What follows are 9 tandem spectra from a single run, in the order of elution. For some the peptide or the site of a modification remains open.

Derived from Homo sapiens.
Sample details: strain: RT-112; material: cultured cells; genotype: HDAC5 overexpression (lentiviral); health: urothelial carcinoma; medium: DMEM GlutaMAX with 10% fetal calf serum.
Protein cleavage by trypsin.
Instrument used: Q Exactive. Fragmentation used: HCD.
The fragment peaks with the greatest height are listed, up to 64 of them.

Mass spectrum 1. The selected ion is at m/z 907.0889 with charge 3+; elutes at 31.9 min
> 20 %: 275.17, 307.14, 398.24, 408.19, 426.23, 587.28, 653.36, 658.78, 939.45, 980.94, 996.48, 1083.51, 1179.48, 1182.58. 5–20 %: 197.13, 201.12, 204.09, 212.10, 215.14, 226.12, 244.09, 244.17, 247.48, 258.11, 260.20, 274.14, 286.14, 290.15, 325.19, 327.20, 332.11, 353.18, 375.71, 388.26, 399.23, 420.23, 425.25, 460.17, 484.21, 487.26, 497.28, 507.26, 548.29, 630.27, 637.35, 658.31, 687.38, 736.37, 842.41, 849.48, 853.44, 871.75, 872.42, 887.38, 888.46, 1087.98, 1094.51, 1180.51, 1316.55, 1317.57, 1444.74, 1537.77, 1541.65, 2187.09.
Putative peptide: NKNVM[+15.9949]SAFGLTDDQVSGPPSAPAEDR 90%
Modified residues: oxidation on M5; Matched intensity: 32%
Fragment assignments: {"290.15": "y2", "587.28": "y5", "658.31": "y6", "842.41": "y8", "939.45": "y9", "996.48": "y10", "1083.51": "y11", "1182.58": "y12", "226.12": "b2-NH3", "332.11": "internal TDD", "460.17": "internal TDDQ"}

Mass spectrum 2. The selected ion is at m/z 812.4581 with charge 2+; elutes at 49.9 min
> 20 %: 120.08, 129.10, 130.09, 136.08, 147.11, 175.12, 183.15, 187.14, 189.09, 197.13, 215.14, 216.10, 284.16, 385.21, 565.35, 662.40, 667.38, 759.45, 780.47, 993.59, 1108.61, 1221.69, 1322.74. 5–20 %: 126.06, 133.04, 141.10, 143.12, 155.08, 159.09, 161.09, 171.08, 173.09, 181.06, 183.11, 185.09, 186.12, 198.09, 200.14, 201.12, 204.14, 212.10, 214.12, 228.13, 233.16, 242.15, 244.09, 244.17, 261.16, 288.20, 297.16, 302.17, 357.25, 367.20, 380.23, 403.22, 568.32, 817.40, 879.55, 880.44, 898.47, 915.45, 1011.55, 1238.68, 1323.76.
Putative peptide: STITLDGGVLVH[+57.0215]VQK 70% / something else 30%
Fragment assignments: {"147.11": "y1", "568.32": "y4", "667.38": "y5", "780.47": "y6", "879.55": "y7", "993.59": "y9", "1108.61": "y10", "1221.69": "y11", "1322.74": "y12", "189.09": "b2", "302.17": "b3", "403.22": "b4", "129.10": "y1-H2O", "130.09": "y1-NH3", "171.08": "b2-H2O", "284.16": "b3-H2O", "385.21": "b4-H2O", "161.09": "a2", "214.12": "internal GGV"}

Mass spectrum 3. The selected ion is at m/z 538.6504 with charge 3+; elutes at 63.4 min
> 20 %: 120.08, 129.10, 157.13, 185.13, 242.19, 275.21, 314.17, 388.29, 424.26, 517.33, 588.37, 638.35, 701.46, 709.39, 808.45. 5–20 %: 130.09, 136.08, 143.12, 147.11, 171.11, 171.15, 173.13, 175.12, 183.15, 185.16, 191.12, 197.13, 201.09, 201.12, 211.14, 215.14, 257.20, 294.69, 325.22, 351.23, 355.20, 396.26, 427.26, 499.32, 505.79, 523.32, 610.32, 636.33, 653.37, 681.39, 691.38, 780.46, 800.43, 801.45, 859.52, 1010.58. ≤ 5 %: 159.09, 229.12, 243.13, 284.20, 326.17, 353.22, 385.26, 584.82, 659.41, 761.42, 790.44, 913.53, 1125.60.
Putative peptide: ATISPWPGTTLNLLK at M+2 60% / something else 40%
Fragment assignments: {"147.11": "y1", "701.46": "y6", "351.23": "y6(2+)", "859.52": "y8", "129.10": "y1-H2O", "130.09": "y1-NH3", "242.19": "y2-H2O", "355.20": "b4-H2O", "159.09": "imm(W)"}

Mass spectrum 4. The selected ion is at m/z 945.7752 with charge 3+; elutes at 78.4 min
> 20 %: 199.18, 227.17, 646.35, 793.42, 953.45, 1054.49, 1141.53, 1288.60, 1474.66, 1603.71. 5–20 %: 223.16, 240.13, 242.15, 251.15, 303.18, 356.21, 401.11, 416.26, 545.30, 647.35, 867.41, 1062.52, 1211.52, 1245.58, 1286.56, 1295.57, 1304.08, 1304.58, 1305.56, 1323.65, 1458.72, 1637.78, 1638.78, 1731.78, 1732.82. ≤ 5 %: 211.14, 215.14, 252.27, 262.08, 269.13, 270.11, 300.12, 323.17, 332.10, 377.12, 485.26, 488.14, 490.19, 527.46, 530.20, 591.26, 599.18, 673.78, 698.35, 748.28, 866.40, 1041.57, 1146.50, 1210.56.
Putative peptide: LIEEC[+57.0215]TDLQKEGEFSTC[+57.0215]FTELQR at M+2 98%
Modified residues: carbamidomethylation on C5 and carbamidomethylation on C17; Matched intensity: 72%
Fragment assignments: {"303.18": "y2", "416.26": "y3", "545.30": "y4", "646.35": "y5", "793.42": "y6", "953.45": "y7", "1054.49": "y8", "1141.53": "y9", "1288.60": "y10", "1474.66": "y12", "1603.71": "y13", "1731.78": "y14", "866.40": "y14(2+)", "1304.08": "y21(2+)", "227.17": "b2", "356.21": "b3", "485.26": "b4", "1295.57": "y21-NH3(2+)", "199.18": "a2", "242.15": "internal LQ", "262.08": "internal C[+57.0215]T", "490.19": "internal C[+57.0215]TDL", "1304.58": "y21(2+) iso1"}

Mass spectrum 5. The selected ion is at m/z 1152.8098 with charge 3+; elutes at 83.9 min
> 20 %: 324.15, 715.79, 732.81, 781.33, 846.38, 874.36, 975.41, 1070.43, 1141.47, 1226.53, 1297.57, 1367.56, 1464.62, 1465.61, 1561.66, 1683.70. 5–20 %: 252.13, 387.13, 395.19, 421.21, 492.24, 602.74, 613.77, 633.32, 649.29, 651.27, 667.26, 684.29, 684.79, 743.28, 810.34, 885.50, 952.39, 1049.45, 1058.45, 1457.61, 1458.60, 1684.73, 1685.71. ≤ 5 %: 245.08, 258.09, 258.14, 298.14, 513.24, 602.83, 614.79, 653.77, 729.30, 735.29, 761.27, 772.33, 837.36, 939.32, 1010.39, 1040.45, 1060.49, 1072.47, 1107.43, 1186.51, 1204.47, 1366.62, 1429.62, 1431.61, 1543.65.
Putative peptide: TSGSGTPSGSSADSSTSSSSSSSGVFSSSYAM[+15.9949]EQEK at M+2 25% / TSGSGTPSGSSADSSTSSSSSSSGVFSSSYAM[+15.9949]EQ[+0.9840]EK at M+1 10% / something else 65%
The 1 Da shift has two readings: isotope or deamidation.
Fragment assignments, assuming the first: {"1561.66": "y32(2+)", "1367.56": "b16", "258.14": "y2-H2O", "1070.43": "y9-H2O"}

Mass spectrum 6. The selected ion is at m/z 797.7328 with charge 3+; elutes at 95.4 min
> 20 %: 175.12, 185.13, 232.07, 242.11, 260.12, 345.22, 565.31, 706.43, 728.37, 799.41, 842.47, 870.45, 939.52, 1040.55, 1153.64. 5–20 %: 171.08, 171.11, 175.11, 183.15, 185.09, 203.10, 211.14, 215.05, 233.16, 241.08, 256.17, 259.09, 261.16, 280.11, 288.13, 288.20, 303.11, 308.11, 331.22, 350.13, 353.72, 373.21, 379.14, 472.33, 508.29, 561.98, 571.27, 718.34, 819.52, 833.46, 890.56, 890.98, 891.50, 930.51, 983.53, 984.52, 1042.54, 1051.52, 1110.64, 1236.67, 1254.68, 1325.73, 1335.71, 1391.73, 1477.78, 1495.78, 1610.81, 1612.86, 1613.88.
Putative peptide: LAAC[+57.0215]FLDSM[+57.0215]ATLGLAAYGYGIR 20% / LAAC[+57.0215]FLD[+57.0215]SMATLGLAAYGYGIR 10% / something else 70%
The site of the modification is ambiguous.
Fragment assignments, assuming the first: {"175.12": "y1", "288.20": "y2", "345.22": "y3", "508.29": "y4", "565.31": "y5", "728.37": "y6", "799.41": "y7", "870.45": "y8", "983.53": "y9", "1040.55": "y10", "1153.64": "y11", "1254.68": "y12", "1325.73": "y13", "185.13": "b2", "256.17": "b3", "1236.67": "y12-H2O", "1495.78": "y14-H2O", "171.11": "internal LG", "232.07": "internal AC[+57.0215]", "233.16": "internal FL-CO", "261.16": "internal FL", "280.11": "internal C[+57.0215]F-CO", "303.11": "internal AAC[+57.0215]", "308.11": "internal C[+57.0215]F", "379.14": "internal AC[+57.0215]F"}

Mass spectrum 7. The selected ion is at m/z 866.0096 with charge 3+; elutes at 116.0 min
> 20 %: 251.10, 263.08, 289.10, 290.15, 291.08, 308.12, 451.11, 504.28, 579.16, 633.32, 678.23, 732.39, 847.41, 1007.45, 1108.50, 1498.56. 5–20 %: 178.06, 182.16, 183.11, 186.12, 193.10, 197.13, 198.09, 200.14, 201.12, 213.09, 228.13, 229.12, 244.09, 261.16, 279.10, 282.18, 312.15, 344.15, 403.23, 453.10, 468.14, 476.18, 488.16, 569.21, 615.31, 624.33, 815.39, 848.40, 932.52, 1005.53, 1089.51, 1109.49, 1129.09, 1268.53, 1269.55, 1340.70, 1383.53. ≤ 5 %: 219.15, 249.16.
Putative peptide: C[+39.9949]FC[+57.0215]QVSGYLDDC[+57.0215]TC[+57.0215]DVETIDR 75% / something else 25%
Fragment assignments: {"290.15": "y2", "403.23": "y3", "504.28": "y4", "633.32": "y5", "732.39": "y6", "847.41": "y7", "1007.45": "y8", "1108.50": "y9", "1268.53": "y10", "1383.53": "y11", "1498.56": "y12", "291.08": "b2", "451.11": "b3", "579.16": "b4", "678.23": "b5", "615.31": "y5-H2O", "263.08": "a2", "200.14": "internal QV-CO", "201.12": "internal LD-CO", "228.13": "internal QV", "229.12": "internal LD", "289.10": "internal C[+57.0215]Q", "308.12": "internal SGY", "344.15": "internal LDD"}

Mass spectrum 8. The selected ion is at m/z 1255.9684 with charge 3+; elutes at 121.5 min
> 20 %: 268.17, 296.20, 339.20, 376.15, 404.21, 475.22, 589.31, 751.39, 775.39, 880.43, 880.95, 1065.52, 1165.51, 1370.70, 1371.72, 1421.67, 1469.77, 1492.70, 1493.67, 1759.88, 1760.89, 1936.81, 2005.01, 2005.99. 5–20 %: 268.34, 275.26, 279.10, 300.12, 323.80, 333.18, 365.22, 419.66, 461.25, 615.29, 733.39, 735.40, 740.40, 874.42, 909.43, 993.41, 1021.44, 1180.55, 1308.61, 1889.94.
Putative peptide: ILVC[+57.0215]LLQGSRDDVSSFVDPGLALQDAQDLYAAGEK at M+2 90%
Modified residues: carbamidomethylation on C4; Matched intensity: 38%
Fragment assignments: {"333.18": "y3", "404.21": "y4", "751.39": "y7", "1065.52": "y10", "1180.55": "y11", "1308.61": "y12", "1421.67": "y13", "1759.88": "y17", "880.43": "y17(2+)", "1370.70": "b12", "1469.77": "b13", "735.40": "b13(2+)", "2005.01": "b18", "733.39": "y7-H2O", "268.17": "internal PGL", "339.20": "internal PGLA", "1760.89": "y17 iso1"}

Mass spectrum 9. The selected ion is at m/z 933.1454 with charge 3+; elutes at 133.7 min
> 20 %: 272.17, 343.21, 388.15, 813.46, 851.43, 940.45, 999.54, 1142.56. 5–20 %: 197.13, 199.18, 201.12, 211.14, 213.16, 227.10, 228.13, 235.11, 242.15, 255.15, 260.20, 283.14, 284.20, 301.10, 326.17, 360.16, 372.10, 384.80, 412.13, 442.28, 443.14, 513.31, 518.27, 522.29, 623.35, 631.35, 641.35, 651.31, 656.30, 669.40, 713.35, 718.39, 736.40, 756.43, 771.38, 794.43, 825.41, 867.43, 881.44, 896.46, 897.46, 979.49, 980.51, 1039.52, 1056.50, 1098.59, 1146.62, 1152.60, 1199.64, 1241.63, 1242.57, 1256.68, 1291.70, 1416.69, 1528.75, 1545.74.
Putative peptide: DSGPLWAAAAVLVEC[+57.0215]GTVWGSGVAVAPR at M+1 99%
Modified residues: carbamidomethylation on C15; Matched intensity: 54%
Fragment assignments: {"272.17": "y2", "343.21": "y3", "442.28": "y4", "513.31": "y5", "669.40": "y7", "756.43": "y8", "813.46": "y9", "999.54": "y10", "1098.59": "y11", "1199.64": "y12", "1256.68": "y13", "1416.69": "y14", "1545.74": "y15", "656.30": "b6", "940.45": "b10", "1039.52": "b11", "1152.60": "b12", "255.15": "y2-NH3", "201.12": "internal TV", "211.14": "internal PL", "213.16": "internal VL", "228.13": "internal GVA", "242.15": "internal AAV", "284.20": "internal AVL"}